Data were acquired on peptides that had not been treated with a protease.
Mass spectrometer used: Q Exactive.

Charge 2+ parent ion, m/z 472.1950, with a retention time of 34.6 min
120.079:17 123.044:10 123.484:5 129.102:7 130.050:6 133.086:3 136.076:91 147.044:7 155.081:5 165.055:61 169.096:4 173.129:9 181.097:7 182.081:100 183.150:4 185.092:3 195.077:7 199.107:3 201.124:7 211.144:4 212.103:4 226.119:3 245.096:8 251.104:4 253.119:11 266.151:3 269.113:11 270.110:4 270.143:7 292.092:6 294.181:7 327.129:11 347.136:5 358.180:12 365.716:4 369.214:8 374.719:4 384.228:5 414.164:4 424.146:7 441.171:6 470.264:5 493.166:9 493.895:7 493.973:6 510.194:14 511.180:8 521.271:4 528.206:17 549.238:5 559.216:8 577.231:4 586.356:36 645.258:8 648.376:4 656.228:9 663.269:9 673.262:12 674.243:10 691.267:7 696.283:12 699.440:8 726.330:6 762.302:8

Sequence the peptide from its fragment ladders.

The 2+ precursor at m/z 472.1950 corresponds to a neutral mass of 942.375 Da.

Reading the b ions from the N-terminus, with a proton (1.007) as the start:
b2 212.103: +211.096 = possibly N + P (order not shown)
b3 327.129: +115.026 = D
b? 441.171: +114.042 = possibly N, or G + G
b? 528.206: +87.035 = S
b? 691.267: +163.061 = Y
b? 762.302: +71.035 = A
Mass difference, last b ion to MH+ minus H2O: 163.07 = Y

Result: (211.096 Da)D(114.042 Da)SYAY, incomplete where a mass is shown.

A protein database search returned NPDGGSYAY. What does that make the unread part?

NP accounts for the 211.096 gap (calc. 211.096).
GG accounts for the 114.042 gap (calc. 114.043).
The peptide's calculated mass is 942.372 Da.

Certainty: confident
What each peak is: 136.08: immonium Y; 182.08: y1; 195.08: b2-NH3; 212.10: b2; 251.10: SY internal; 253.12: y2; 270.11: PDG internal; 327.13: b3; 414.16: PDGGS internal; 424.15: b5-NH3; 441.17: b5; 510.19: b6-H2O; 511.18: b6-NH3; 528.21: b6; 663.27: a7; 673.26: b7-H2O; 674.24: b7-NH3; 691.27: b7; 762.30: b8